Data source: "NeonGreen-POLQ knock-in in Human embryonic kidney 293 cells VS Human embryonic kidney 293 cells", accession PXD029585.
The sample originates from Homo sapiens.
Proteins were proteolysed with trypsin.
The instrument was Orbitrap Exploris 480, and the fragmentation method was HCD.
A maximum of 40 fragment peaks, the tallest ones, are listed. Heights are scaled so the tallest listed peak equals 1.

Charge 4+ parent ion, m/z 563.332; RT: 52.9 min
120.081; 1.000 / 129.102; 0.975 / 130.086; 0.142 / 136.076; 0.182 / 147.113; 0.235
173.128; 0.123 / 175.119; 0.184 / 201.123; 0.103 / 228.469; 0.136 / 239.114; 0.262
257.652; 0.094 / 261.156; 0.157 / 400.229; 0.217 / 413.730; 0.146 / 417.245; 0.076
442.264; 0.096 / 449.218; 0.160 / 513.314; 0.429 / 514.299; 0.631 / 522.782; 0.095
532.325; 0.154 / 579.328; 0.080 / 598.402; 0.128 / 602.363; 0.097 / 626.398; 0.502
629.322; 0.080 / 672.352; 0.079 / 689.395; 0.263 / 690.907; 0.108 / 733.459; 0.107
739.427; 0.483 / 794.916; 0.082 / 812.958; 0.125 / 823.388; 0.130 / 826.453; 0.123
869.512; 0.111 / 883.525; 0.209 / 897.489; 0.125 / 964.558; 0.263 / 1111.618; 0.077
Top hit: RGSVLLFPSRPGLLKDPGVGGK (prob. 0.90)
PTMs: none
Formula: C102H172N30O27
Calculated mass: 2249.3008 Da
Share of listed intensity explained: 63%
Backbone bonds with an ion: 10 of 21
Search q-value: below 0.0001
Source protein: tRNA (34-2'-O)-methyltransferase regulator WDR6 (WDR6, Q9NNW5)
Residues: 512-533
Species: Homo sapiens
Observed mass: 2249.299 Da
Labelled peaks: {"147.113": "y1", "261.156": "y3", "417.245": "y5", "514.299": "y6", "257.652": "y6 2+", "629.322": "y7", "739.427": "y15 2+", "812.958": "y16 2+", "869.512": "y17 2+", "400.229": "b4", "513.314": "b5", "626.398": "b6", "690.907": "b13 2+", "129.102": "y1-H2O", "130.086": "y1-NH3", "598.402": "a6", "120.081": "immonium F"}